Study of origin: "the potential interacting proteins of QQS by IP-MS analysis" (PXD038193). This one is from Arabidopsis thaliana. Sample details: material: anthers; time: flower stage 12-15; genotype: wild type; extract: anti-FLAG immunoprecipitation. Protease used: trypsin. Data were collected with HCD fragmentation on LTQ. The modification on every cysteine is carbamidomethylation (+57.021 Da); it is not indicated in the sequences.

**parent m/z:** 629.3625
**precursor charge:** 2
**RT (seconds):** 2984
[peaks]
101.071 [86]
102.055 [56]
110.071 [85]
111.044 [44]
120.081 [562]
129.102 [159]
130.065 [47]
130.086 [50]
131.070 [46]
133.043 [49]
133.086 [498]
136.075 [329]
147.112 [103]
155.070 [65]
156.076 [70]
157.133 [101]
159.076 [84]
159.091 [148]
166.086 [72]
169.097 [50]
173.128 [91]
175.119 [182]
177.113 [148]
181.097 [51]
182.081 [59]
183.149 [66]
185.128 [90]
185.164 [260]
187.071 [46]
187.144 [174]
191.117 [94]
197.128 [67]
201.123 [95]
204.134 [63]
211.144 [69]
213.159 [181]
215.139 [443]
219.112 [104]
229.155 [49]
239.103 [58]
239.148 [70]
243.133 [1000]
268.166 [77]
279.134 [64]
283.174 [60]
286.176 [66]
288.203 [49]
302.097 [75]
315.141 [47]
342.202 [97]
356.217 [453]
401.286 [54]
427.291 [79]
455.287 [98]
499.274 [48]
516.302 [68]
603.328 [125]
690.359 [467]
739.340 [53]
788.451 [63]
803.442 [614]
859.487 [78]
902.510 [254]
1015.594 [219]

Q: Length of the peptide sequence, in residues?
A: It has 11 residues.

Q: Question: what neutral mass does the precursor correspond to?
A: Take the m/z, subtract 1.00728, multiply what remains by 2, and you get 1256.710 Da.

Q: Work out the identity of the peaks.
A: 175.119 -> y_1; 603.328 -> y_5; 690.359 -> y_6; 803.442 -> y_7; 902.510 -> y_8; 1015.594 -> y_9; 243.133 -> b_2; 356.217 -> b_3; 455.287 -> b_4; 499.274 -> y_4-NH3; 215.139 -> a_2; 427.291 -> a_4; 173.128 -> internal IS-CO; 183.149 -> internal PL-CO; 185.164 -> internal LV-CO; 201.123 -> internal IS; 211.144 -> internal PL; 213.159 -> internal LV; 342.202 -> internal ELV; 102.055 -> immonium E

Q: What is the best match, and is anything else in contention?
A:
1. IELVISSPLMR - almost certain